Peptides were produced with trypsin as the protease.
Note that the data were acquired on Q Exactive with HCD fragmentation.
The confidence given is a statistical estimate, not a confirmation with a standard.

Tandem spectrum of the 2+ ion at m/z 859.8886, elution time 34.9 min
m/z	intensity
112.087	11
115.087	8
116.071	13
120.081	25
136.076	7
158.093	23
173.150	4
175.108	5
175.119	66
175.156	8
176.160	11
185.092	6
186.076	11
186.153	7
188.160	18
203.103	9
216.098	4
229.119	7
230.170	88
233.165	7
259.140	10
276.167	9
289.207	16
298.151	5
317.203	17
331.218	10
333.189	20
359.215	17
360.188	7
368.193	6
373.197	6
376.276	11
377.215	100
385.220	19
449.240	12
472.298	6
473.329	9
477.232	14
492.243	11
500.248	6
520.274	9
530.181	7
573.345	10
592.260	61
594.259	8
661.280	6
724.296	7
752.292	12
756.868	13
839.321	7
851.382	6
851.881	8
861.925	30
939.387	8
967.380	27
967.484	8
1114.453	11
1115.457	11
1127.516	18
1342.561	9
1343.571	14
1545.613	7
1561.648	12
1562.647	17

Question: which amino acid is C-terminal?
Arginine, symbol R.

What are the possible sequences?
1. [+229.1629]-SC[+57.0215]DC[+57.0215]SQFLDTTR, probability 0.99

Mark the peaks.
175.119,y(1)
276.167,y(2)
377.215,y(3)
492.243,y(4)
967.484,y(8)
1127.516,y(9)
317.203,b(1)
477.232,b(2)
592.260,b(3)
752.292,b(4)
839.321,b(5)
967.380,b(6)
1114.453,b(7)
1342.561,b(9)
158.093,y(1)-NH3
259.140,y(2)-NH3
360.188,y(3)-NH3
289.207,a(1)
449.240,a(2)
724.296,a(4)
939.387,a(6)
851.382,precursor-NH3++
175.108,int(TT-CO)
185.092,int(TT-H2O)
203.103,int(TT)
216.098,int(SQ)
229.119,int(LD)
112.087,imm R-NH3
120.081,imm F
230.170,whole tag
851.881,precursor-NH3++ M+1
1115.457,b(7) M+1
1343.571,b(9) M+1

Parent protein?
E3 ubiquitin-protein ligase RNF213 (Rnf213, E9Q555), residues 3468 to 3479.

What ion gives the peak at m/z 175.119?
At m/z 175.119 the ion is y(1), which denotes the last residue (R), charge 1+.

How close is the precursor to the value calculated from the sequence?
The theoretical value, m/z 859.8874, yields a relative error of +1.4 ppm.

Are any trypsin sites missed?
No, none.